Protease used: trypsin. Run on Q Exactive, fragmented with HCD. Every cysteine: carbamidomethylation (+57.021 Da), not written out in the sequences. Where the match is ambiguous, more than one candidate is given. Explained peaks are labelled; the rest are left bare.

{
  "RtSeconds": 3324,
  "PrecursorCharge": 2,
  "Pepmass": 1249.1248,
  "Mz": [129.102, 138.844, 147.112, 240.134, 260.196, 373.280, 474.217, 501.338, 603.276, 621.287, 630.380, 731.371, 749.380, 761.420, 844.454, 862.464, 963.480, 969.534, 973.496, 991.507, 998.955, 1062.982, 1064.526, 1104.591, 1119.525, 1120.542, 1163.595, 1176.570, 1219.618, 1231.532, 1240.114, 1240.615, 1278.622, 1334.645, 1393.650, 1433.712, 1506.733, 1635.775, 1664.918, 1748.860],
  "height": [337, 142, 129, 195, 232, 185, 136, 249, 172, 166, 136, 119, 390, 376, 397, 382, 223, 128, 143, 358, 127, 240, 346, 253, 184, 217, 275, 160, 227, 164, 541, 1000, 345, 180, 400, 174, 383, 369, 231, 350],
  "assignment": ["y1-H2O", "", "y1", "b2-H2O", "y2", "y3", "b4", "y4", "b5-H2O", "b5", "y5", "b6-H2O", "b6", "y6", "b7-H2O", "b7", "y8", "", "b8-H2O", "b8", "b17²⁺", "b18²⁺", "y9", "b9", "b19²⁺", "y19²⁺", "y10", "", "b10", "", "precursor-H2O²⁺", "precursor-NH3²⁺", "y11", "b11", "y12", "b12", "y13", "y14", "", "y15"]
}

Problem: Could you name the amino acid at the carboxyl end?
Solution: Lysine [K].

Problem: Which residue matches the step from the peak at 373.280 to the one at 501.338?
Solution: The two peaks differ by 128.058; this matches glutamine (Q), residue mass 128.059.

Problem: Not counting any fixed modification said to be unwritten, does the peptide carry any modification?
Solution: Yes. Present: deamidation on N15.

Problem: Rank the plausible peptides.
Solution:
1. EKSEFKLELDDVTSN(+0.98)MEQIIK [secure, 98%]

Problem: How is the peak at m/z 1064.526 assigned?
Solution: Ion y9 is the peak at m/z 1064.526: the last 9 residues (TSNMEQIIK), charge 1+.

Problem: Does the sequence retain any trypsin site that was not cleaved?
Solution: 2 (after K2 and K6).